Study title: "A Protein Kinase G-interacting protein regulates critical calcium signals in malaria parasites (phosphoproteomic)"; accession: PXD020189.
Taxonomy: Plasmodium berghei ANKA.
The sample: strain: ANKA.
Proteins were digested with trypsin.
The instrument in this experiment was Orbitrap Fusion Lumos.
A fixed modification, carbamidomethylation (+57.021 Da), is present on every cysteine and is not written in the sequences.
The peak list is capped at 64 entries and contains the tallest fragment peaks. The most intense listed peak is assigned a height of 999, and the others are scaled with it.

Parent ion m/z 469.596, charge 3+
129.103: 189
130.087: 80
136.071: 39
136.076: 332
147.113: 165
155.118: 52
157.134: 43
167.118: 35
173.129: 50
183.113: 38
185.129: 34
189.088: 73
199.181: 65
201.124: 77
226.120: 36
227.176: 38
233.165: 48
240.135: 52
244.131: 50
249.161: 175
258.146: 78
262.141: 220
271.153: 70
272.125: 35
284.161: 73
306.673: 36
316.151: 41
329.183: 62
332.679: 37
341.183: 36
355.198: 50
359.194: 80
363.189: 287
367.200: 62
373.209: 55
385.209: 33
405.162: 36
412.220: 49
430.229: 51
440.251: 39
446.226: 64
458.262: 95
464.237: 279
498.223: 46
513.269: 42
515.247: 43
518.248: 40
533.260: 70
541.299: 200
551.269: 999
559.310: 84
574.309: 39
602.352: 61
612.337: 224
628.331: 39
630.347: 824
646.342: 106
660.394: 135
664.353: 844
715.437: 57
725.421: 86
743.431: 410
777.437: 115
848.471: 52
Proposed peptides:
- KETVTAILSTTDK [99%]
Mods: none; Molecular formula: C60H107N15O23; Theoretical neutral mass: 1405.7664 Da; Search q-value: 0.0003; Protein match: 26S proteasome regulatory subunit RPN2, putative (PBANKA_1329700, A0A509ANM5); Location: 1031-1043; Measured neutral mass: 1405.766 Da; Order not fixed by the main ion series: K1-E2
Peak assignments:
- 129.103: y1-H2O
- 130.087: y1-NH3
- 147.113: y1
- 157.134: internal AI-CO
- 173.129: internal TV-CO
- 183.113: internal TV-H2O
- 185.129: internal AI
- 189.088: internal ST
- 199.181: internal IL-CO
- 201.124: internal TV
- 227.176: internal IL
- 240.135: b2-H2O
- 244.131: y2-H2O
- 258.146: b2
- 262.141: y2
- 271.153: b5-H2O(2+)
- 306.673: b6-H2O(2+)
- 332.679: y6(2+)
- 341.183: b3-H2O
- 359.194: b3
- 363.189: y3
- 373.209: internal TVTA
- 405.162: internal STTD
- 440.251: b4-H2O
- 446.226: y4-H2O
- 458.262: b4
- 464.237: y4
- 533.260: y5-H2O
- 541.299: b5-H2O
- 551.269: y5
- 559.310: b5
- 602.352: a6
- 612.337: b6-H2O
- 630.347: b6
- 646.342: y6-H2O
- 664.353: y6
- 715.437: a7
- 725.421: b7-H2O
- 743.431: b7
- 777.437: y7
- 848.471: y8